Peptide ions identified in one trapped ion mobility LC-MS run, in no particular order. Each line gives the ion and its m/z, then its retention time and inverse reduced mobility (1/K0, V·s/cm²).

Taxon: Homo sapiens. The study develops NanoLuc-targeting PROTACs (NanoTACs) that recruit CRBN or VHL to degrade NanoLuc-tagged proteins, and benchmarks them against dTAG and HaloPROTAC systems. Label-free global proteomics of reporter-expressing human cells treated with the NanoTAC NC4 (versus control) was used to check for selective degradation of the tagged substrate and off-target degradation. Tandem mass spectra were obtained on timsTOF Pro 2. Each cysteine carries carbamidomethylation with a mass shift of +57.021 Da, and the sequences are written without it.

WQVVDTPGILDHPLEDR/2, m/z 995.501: 91.7 min, 1/K0 1.128
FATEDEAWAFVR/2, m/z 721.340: 90.5 min, 1/K0 0.965
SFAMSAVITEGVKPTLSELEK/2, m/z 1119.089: 98.5 min, 1/K0 1.317
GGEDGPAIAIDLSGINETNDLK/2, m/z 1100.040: 96.0 min, 1/K0 1.191
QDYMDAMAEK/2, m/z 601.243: 55.5 min, 1/K0 0.900
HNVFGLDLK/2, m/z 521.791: 68.7 min, 1/K0 0.848
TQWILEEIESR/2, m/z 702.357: 94.6 min, 1/K0 0.967
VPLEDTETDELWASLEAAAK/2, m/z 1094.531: 108.0 min, 1/K0 1.214
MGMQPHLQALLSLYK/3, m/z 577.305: 95.4 min, 1/K0 0.798
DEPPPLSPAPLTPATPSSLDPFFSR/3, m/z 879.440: 108.4 min, 1/K0 0.922
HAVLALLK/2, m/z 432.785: 53.7 min, 1/K0 0.845
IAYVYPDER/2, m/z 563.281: 55.0 min, 1/K0 0.887
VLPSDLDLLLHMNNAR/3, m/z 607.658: 98.3 min, 1/K0 0.865
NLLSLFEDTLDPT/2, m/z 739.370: 117.7 min, 1/K0 0.968
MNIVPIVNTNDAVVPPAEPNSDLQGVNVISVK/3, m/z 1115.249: 104.0 min, 1/K0 1.113
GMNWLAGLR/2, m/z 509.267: 88.1 min, 1/K0 0.818
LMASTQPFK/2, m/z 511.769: 51.1 min, 1/K0 0.809
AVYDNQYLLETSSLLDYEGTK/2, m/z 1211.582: 102.9 min, 1/K0 1.257
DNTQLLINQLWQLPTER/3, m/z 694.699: 110.4 min, 1/K0 0.862
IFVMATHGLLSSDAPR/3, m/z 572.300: 79.3 min, 1/K0 0.860
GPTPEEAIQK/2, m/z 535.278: 39.4 min, 1/K0 0.811
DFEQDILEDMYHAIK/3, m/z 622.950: 110.1 min, 1/K0 0.878
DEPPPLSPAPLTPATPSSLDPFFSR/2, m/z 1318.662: 108.3 min, 1/K0 1.306
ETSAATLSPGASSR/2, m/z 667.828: 38.2 min, 1/K0 0.910
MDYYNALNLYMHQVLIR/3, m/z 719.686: 107.4 min, 1/K0 0.954
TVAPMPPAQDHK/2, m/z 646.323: 35.3 min, 1/K0 0.900
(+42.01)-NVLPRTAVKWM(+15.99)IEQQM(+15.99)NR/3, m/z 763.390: 74.9 min, 1/K0 0.950
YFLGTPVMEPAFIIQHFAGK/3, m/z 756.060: 110.2 min, 1/K0 0.929
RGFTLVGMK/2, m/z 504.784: 54.5 min, 1/K0 0.832
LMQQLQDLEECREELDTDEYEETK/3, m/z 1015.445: 90.4 min, 1/K0 1.017
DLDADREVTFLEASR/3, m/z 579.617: 82.1 min, 1/K0 0.823
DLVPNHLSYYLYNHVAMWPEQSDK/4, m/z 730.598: 100.4 min, 1/K0 0.911
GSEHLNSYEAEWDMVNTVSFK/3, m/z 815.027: 94.3 min, 1/K0 0.925
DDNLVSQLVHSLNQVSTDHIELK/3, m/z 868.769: 108.9 min, 1/K0 1.060
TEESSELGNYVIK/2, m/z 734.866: 66.5 min, 1/K0 0.959
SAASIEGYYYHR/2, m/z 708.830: 53.1 min, 1/K0 0.965
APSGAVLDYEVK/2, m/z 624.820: 61.5 min, 1/K0 0.915
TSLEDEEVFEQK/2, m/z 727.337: 65.1 min, 1/K0 0.963
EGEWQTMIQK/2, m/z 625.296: 65.0 min, 1/K0 0.901
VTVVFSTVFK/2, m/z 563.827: 87.8 min, 1/K0 0.863
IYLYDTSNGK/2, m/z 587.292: 53.0 min, 1/K0 0.880
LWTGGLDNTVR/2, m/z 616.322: 68.5 min, 1/K0 0.897
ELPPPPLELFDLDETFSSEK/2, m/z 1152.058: 112.8 min, 1/K0 1.216
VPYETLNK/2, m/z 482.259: 42.2 min, 1/K0 0.800
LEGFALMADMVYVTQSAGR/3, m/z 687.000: 111.2 min, 1/K0 0.916
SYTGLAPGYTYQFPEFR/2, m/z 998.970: 96.8 min, 1/K0 1.136
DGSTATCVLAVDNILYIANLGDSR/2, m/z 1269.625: 113.6 min, 1/K0 1.297
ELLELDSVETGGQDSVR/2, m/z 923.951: 83.4 min, 1/K0 1.084
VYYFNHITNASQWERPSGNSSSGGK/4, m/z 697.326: 68.4 min, 1/K0 0.908
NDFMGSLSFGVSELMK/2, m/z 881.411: 108.9 min, 1/K0 1.086
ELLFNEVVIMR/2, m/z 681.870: 99.6 min, 1/K0 0.944
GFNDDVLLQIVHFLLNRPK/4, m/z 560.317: 117.7 min, 1/K0 0.802
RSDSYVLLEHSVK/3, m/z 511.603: 49.7 min, 1/K0 0.818
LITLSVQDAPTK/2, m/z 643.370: 68.3 min, 1/K0 0.969
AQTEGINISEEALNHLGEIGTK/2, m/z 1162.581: 91.2 min, 1/K0 1.240
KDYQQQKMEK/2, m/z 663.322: 50.9 min, 1/K0 0.936
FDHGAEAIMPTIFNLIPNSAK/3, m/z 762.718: 107.7 min, 1/K0 0.848
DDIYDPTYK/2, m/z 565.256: 55.7 min, 1/K0 0.859
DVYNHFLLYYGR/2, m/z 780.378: 89.1 min, 1/K0 1.024
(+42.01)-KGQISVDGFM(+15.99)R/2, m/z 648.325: 51.4 min, 1/K0 0.916
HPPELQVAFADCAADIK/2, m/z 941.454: 81.4 min, 1/K0 1.121